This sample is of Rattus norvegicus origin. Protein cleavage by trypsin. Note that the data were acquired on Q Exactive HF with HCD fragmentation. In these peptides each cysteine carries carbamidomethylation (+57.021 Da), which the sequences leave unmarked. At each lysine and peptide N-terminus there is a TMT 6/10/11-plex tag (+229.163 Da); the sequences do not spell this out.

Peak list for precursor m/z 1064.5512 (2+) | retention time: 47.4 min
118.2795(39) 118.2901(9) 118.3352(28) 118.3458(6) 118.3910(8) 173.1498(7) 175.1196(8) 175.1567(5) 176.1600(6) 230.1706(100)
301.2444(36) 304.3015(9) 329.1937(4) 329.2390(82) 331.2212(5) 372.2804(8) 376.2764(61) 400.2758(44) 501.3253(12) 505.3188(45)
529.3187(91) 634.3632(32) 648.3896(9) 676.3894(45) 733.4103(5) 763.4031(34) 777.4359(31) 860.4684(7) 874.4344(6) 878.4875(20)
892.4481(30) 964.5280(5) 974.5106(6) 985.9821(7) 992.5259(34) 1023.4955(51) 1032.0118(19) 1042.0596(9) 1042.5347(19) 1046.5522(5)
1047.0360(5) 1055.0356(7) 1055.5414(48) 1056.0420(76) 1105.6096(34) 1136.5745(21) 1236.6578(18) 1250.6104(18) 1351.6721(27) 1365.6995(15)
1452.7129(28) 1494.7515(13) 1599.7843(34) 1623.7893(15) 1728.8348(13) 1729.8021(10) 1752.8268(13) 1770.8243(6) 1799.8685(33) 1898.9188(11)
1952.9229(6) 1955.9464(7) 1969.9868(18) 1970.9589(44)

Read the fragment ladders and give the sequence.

A neutral mass of 2127.088 Da follows from the precursor at m/z 1064.5512 with charge 2+.

The y ions, taken from the C-terminus, build up from water plus a proton (19.018):
y1 376.2764: +357.2586 = K(+229.16)
y2 505.3188: +129.0424 = E
y3 634.3632: +129.0444 = E
y4 763.4031: +129.0399 = E
y5 892.4481: +129.0450 = E
y6 1023.4955: +131.0474 = M
y7 1136.5745: +113.0790 = L/I
y8 1250.6104: +114.0359 = N
y9 1351.6721: +101.0617 = T
y10 1452.7129: +101.0408 = T
y11 1599.7843: +147.0714 = F
y12 1728.8348: +129.0505 = E
y13 1799.8685: +71.0337 = A
The last y ion falls 328.23 short of MH+, which corresponds to V with the terminal +229.16

b ladder, starting at 1.007 for a proton, read from the N-terminus:
b1 329.2390: +328.2317 = V with the terminal +229.16
b2 400.2758: +71.0368 = A
b3 529.3187: +129.0429 = E
b4 676.3894: +147.0707 = F
b5 777.4359: +101.0465 = T
b6 878.4875: +101.0516 = T
b7 992.5259: +114.0384 = N
b8 1105.6096: +113.0837 = L/I
b9 1236.6578: +131.0482 = M
b10 1365.6995: +129.0417 = E
b11 1494.7515: +129.0520 = E
b12 1623.7893: +129.0378 = E
b13 1752.8268: +129.0375 = E
From the last b ion to the whole peptide (MH+, less water): 357.26 = K(+229.16)

The peptide assignment is VAEFTTNLMEEEEK, for which the calculated mass is 2127.081 Da. The steps do not tell L from I, so the letters chosen there are not shown by the ladders.

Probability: 99%
Assigned peaks: [(230.17, "whole tag"), (301.24, "a1"), (329.24, "b1"), (372.28, "a2"), (376.28, "y1"), (400.28, "b2"), (501.33, "a3"), (505.32, "y2"), (529.32, "b3"), (634.36, "y3"), (648.39, "a4"), (676.39, "b4"), (763.40, "y4"), (777.44, "b5"), (860.47, "b6-H2O"), (874.43, "y5-H2O"), (878.49, "b6"), (892.45, "y5"), (964.53, "a7"), (974.51, "b7-H2O"), (992.53, "b7"), (1023.50, "y6"), (1055.54, "precursor-H2O++"), (1056.04, "precursor-NH3++"), (1105.61, "b8"), (1136.57, "y7"), (1236.66, "b9"), (1250.61, "y8"), (1351.67, "y9"), (1365.70, "b10"), (1452.71, "y10"), (1494.75, "b11"), (1599.78, "y11"), (1623.79, "b12"), (1728.83, "y12"), (1752.83, "b13"), (1799.87, "y13")]